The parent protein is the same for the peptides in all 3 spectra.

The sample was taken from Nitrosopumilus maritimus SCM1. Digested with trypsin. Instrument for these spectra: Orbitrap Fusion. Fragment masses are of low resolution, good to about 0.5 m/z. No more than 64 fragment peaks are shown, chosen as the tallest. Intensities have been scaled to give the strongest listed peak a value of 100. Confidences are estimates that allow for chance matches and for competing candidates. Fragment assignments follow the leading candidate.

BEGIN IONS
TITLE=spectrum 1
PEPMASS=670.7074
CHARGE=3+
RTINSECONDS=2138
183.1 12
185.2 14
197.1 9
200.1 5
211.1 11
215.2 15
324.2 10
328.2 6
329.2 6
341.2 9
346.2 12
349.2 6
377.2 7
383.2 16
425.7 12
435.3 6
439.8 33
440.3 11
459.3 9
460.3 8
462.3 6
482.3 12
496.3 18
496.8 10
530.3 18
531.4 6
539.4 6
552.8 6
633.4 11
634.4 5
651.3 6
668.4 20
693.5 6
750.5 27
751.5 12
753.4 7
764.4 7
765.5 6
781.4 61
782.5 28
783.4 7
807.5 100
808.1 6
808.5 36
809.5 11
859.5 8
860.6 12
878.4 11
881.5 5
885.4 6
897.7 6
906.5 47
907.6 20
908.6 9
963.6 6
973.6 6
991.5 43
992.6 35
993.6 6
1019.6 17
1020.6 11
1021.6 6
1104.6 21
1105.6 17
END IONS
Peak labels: 346.2 (y3 +QAK); 459.3 (y4 +L); 530.3 (y5 +A); 693.5 (y6 +Y); 750.5 (y7 +G); 807.5 (y8 +G); 906.5 (y9 +V); 1019.6 (y10 +L); 633.4 (y18³⁺); 668.4 (b6); 781.4 (b7 +I); 878.4 (b8 +P); 439.8 (b8²⁺); 991.5 (b9 +I); 496.3 (b9²⁺); 1104.6 (b10 +L); 552.8 (b10²⁺); 200.1 (y2-H2O); 328.2 (y3-H2O); 329.2 (y3-NH3); 183.1 (b2-H2O); 435.3 (b4-H2O); 651.3 (b6-NH3); 764.4 (b7-NH3); 973.6 (b9-H2O); 753.4 (a7); 531.4 (y5 iso1); 751.5 (y7 iso1); 782.5 (b7 iso1); 907.6 (y9 iso1); 992.6 (b9 iso1); 1020.6 (y10 iso1); 1105.6 (b10 iso1)
Candidate sequences: {"ISDHTNIPILVGGYALQAK": 0.99}

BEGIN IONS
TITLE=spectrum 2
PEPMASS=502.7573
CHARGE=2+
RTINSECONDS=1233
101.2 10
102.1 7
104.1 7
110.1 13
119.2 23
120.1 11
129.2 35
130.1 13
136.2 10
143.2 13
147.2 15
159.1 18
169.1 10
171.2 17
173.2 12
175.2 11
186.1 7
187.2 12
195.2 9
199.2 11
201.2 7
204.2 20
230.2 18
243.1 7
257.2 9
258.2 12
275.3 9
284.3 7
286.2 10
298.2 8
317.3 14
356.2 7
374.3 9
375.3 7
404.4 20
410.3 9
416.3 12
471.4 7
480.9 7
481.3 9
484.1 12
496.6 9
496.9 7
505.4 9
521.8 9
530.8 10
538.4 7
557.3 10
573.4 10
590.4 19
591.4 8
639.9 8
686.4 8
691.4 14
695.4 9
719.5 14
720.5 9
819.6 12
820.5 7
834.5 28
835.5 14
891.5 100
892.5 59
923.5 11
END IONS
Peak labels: 147.2 (y1 +K); 204.2 (y2 +G); 317.3 (y3 +I); 404.4 (y4 +S); 590.4 (y5 +W); 719.5 (y6 +E); 834.5 (y7 +D); 891.5 (y8 +G); 171.2 (b2 +IG); 286.2 (b3 +D); 129.2 (y1-H2O); 186.1 (y2-H2O); 187.2 (y2-NH3); 143.2 (a2); 258.2 (a3); 159.1 (immonium W); 591.4 (y5 iso1); 835.5 (y7 iso1); 892.5 (y8 iso1)
Candidate sequences: {"IGDEWSIGK": 0.99}

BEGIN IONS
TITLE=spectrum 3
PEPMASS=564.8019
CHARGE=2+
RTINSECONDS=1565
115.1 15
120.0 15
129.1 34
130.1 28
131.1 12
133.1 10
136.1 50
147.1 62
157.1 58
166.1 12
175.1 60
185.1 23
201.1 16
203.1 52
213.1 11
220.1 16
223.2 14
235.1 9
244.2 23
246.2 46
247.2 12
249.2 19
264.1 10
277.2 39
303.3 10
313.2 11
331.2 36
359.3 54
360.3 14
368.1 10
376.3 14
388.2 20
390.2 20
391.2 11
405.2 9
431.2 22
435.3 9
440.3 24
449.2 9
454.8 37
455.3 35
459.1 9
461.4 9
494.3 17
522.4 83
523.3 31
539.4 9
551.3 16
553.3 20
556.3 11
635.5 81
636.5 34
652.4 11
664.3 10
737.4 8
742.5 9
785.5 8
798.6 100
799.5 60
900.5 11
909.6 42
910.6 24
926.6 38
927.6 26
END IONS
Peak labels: 147.1 (y1 +K); 246.2 (y2 +V); 359.3 (y3 +L); 522.4 (y4 +Y); 635.5 (y5 +L); 798.6 (y6 +Y); 926.6 (y7 +Q); 203.1 (b2 +SD); 331.2 (b3 +Q); 494.3 (b4 +Y); 129.1 (y1-H2O); 185.1 (b2-H2O); 313.2 (b3-H2O); 175.1 (a2); 303.3 (a3); 136.1 (immonium Y); 360.3 (y3 iso1); 523.3 (y4 iso1); 636.5 (y5 iso1); 799.5 (y6 iso1); 927.6 (y7 iso1)
Candidate sequences: {"SDQYLYLVK": 0.99}

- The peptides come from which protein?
  Response regulator receiver protein (Nmar_0978, A9A3E2).

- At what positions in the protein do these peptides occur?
  SDQYLYLVK (11-19), IGDEWSIGK (124-132), ISDHTNIPILVGGYALQAK (237-255).

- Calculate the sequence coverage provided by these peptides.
  The protein has 280 residues and they cover 37 of them (13%).